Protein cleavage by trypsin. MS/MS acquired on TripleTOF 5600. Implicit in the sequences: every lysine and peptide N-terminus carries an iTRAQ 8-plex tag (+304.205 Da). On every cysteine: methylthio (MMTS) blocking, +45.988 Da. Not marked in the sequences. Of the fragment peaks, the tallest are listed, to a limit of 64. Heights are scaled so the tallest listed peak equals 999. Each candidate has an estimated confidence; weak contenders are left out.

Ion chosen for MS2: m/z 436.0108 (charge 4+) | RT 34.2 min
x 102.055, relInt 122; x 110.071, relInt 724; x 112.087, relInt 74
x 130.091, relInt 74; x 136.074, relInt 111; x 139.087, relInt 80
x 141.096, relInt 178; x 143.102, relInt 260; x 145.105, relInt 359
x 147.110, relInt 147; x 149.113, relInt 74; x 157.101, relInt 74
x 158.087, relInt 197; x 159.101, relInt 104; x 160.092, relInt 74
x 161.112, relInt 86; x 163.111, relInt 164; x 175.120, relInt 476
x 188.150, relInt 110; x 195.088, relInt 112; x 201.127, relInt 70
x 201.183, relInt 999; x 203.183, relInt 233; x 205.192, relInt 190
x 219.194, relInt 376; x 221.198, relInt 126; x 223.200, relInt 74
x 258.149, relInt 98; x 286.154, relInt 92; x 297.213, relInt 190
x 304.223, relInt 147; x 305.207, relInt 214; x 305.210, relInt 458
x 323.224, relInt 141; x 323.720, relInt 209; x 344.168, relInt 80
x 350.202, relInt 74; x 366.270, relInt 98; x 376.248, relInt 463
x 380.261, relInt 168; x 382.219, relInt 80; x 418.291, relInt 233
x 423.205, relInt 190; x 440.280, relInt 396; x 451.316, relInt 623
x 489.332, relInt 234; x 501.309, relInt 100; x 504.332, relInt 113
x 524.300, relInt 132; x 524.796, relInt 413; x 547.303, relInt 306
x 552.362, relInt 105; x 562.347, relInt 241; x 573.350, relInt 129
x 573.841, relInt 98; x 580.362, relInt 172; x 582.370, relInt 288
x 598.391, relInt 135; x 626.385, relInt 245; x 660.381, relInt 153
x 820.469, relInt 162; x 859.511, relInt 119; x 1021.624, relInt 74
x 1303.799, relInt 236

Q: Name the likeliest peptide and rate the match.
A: ALHHGIDLEK
Chance of being right: 0.99

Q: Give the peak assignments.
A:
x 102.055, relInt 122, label E immonium; x 110.071, relInt 724, label H immonium; x 112.087, relInt 74, label none
x 130.091, relInt 74, label none; x 136.074, relInt 111, label none; x 139.087, relInt 80, label none
x 141.096, relInt 178, label none; x 143.102, relInt 260, label none; x 145.105, relInt 359, label none
x 147.110, relInt 147, label none; x 149.113, relInt 74, label none; x 157.101, relInt 74, label none
x 158.087, relInt 197, label none; x 159.101, relInt 104, label none; x 160.092, relInt 74, label none
x 161.112, relInt 86, label none; x 163.111, relInt 164, label none; x 175.120, relInt 476, label none
x 188.150, relInt 110, label none; x 195.088, relInt 112, label none; x 201.127, relInt 70, label none
x 201.183, relInt 999, label none; x 203.183, relInt 233, label none; x 205.192, relInt 190, label none
x 219.194, relInt 376, label none; x 221.198, relInt 126, label none; x 223.200, relInt 74, label none
x 258.149, relInt 98, label none; x 286.154, relInt 92, label none; x 297.213, relInt 190, label none
x 304.223, relInt 147, label none; x 305.207, relInt 214, label none; x 305.210, relInt 458, label whole tag
x 323.224, relInt 141, label none; x 323.720, relInt 209, label none; x 344.168, relInt 80, label none
x 350.202, relInt 74, label b7+++; x 366.270, relInt 98, label none; x 376.248, relInt 463, label b1
x 380.261, relInt 168, label none; x 382.219, relInt 80, label none; x 418.291, relInt 233, label none
x 423.205, relInt 190, label none; x 440.280, relInt 396, label none; x 451.316, relInt 623, label y1
x 489.332, relInt 234, label b2; x 501.309, relInt 100, label none; x 504.332, relInt 113, label none
x 524.300, relInt 132, label none; x 524.796, relInt 413, label b7++; x 547.303, relInt 306, label none
x 552.362, relInt 105, label none; x 562.347, relInt 241, label y2-H2O; x 573.350, relInt 129, label none
x 573.841, relInt 98, label none; x 580.362, relInt 172, label y2; x 582.370, relInt 288, label none
x 598.391, relInt 135, label a3; x 626.385, relInt 245, label b3; x 660.381, relInt 153, label none
x 820.469, relInt 162, label b5; x 859.511, relInt 119, label none; x 1021.624, relInt 74, label none
x 1303.799, relInt 236, label none

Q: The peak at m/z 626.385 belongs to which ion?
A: m/z 626.385 is assigned as b3, that is, the first 3 residues (ALH), charge 1+.

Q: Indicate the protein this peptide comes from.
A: Aspartate--tRNA ligase, cytoplasmic (DARS1, P14868), residues 442 to 451.

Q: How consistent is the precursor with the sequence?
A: Error in ppm: -0.2 (calculated m/z 436.0109).

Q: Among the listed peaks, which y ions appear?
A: y1 and y2.